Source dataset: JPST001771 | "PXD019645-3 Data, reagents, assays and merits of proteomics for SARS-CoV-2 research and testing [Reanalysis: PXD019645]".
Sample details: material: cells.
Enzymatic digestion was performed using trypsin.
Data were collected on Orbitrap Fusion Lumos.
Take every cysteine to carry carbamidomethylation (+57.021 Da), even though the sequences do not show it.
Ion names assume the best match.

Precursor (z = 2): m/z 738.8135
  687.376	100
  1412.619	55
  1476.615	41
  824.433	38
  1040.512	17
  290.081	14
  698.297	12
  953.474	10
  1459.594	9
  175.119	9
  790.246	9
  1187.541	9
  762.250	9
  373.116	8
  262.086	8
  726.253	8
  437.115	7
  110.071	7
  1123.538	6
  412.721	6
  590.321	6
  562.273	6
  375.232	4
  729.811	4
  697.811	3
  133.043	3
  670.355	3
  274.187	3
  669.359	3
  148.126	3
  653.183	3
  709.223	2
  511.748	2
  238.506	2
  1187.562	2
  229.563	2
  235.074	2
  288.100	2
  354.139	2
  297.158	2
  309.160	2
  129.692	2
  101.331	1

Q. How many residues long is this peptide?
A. 12 residues.

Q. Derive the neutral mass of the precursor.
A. Using (m/z − 1.00728) × 2, the mass is 1475.612 Da.

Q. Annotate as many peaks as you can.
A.
  110.071 immonium H
  133.043 a1
  175.119 y1
  235.074 M[Oxidation]S internal
  262.086 a2
  274.187 y2
  290.081 b2
  354.139 SEH internal
  373.116 b3-CH4SO
  375.232 y3
  412.721 y7²⁺
  437.115 b3
  511.748 y9-H2O²⁺
  590.321 y5
  653.183 b5
  669.359 y6-H2O
  670.355 y6-NH3
  687.376 y6
  726.253 b6-CH4SO
  729.811 parent-H2O²⁺
  762.250 a6
  790.246 b6
  824.433 y7
  953.474 y8
  1040.512 y9
  1123.538 y10-CH4SO
  1187.541 y10
  1476.615 parent

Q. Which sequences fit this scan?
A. {"CEM[Oxidation]SEHPSQTVR": 0.99}

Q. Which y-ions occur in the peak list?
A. y1, y2, y3, y5, y6, y7, y8, y9 and y10.

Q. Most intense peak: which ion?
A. That peak, m/z 687.376, is y6: the last 6 residues (PSQTVR), charge 1+.

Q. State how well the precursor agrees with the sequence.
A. That is an error of -0.6 ppm, since the calculated m/z is 738.8139.